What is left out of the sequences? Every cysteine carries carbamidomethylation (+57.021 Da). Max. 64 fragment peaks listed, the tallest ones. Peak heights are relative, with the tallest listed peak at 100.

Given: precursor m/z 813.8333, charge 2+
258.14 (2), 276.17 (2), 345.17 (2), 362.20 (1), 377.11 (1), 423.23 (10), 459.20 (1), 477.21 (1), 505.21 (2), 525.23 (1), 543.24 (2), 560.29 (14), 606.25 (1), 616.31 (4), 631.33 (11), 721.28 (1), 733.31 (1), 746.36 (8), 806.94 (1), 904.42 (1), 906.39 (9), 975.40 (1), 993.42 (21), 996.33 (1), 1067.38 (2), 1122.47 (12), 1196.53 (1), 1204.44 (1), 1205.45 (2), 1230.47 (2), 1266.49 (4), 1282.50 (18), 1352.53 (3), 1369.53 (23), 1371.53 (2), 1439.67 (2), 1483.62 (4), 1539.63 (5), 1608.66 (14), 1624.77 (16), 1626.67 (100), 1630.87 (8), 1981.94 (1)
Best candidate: SGLSCESCDAHFTR
Posterior probability: 0.99
Modified residues: only the fixed ones
Backbone bonds with an ion: 11 of 13
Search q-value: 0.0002
Source protein: Basement membrane-specific heparan sulfate proteoglycan core protein (HSPG2, P98160)
Protein's organism: Homo sapiens
Neutral mass: 1625.652 Da
Peptide ends: one end was not made by the enzyme
Ions assigned: {"parent": 1626.67, "y11": 1369.53, "y8": 993.42, "y10": 1282.50, "y4": 560.29, "y9": 1122.47, "y5": 631.33, "y3": 423.23, "y7": 906.39, "y6": 746.36, "y13": 1539.63, "b4": 345.17, "b10": 1067.38, "y2": 276.17, "b3": 258.14, "b5": 505.21, "b11 isotope": 1205.45, "b11": 1204.44, "b9": 996.33, "b7": 721.28, "a5": 477.21, "y8-H2O": 975.40}

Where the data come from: The sample was obtained from Homo sapiens. The digestion used trypsin. Instrument used: timsTOF Pro. Multiply charged fragments may be listed at their singly charged m/z, since the data were charge-deconvoluted.